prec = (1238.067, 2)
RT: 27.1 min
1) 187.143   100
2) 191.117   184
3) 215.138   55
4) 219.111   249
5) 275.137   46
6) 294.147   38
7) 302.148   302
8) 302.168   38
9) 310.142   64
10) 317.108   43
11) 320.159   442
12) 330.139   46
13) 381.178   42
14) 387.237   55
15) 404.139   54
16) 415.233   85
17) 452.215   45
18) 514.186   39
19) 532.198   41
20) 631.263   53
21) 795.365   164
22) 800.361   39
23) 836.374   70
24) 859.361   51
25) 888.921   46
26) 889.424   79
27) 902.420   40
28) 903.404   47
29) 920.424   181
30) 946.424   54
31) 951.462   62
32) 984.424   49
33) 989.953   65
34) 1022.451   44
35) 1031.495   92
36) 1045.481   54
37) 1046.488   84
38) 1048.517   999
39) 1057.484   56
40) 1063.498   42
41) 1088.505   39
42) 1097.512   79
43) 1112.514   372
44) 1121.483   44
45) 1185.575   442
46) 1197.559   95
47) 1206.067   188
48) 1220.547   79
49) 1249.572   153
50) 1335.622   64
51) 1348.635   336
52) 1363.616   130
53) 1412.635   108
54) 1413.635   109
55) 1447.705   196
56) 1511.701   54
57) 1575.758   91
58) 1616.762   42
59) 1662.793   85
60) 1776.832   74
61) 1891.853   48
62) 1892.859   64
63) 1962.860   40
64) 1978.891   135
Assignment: AFTISDNSQVYHPRPM(+15.99)YAAM(+31.99)K - probable
Chemical formula: C108H163N29O34S2; Monoisotopic mass: 2474.1359 Da; Share of listed intensity explained: 78%; Measured neutral mass: 2474.119 Da; Residues the ladder does not order: A1-F2, I4-S8, P13-R14, P15-Y17, M20-K21
Labelled peaks:
* 191.117 = a2
* 219.111 = b2
* 302.148 = b3-H2O
* 302.168 = int TIS
* 310.142 = y2
* 317.108 = int SDN
* 320.159 = b3
* 330.139 = int NSQ
* 381.178 = y3
* 404.139 = int SDNS
* 415.233 = b4-H2O
* 452.215 = y4
* 795.365 = y7-CH4SO
* 836.374 = b8
* 859.361 = y7
* 946.424 = b9-H2O
* 951.462 = y8-CH4SO
* 1045.481 = b10-H2O
* 1048.517 = y9-CH4SO
* 1063.498 = b10
* 1112.514 = y9
* 1185.575 = y10-CH4SO
* 1206.067 = precursor-CH4SO++
* 1249.572 = y10
* 1335.622 = a12
* 1348.635 = y11-CH4SO
* 1363.616 = b12
* 1412.635 = y11
* 1413.635 = y11 isotope
* 1447.705 = y12-CH4SO
* 1511.701 = y12
* 1575.758 = y13-CH4SO
* 1616.762 = b14
* 1662.793 = y14-CH4SO
* 1776.832 = y15-CH4SO
* 1891.853 = y16-CH4SO
* 1892.859 = y16-CH4SO isotope
* 1978.891 = y17-CH4SO

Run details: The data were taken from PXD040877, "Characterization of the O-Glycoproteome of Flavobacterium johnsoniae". The sample comes from Flavobacterium johnsoniae UW101. The sample: strain: UW101; material: soluble fraction; extract: SDS-PAGE gel bands, trypsin digest. Proteolysis: trypsin. Run on Orbitrap Fusion Lumos.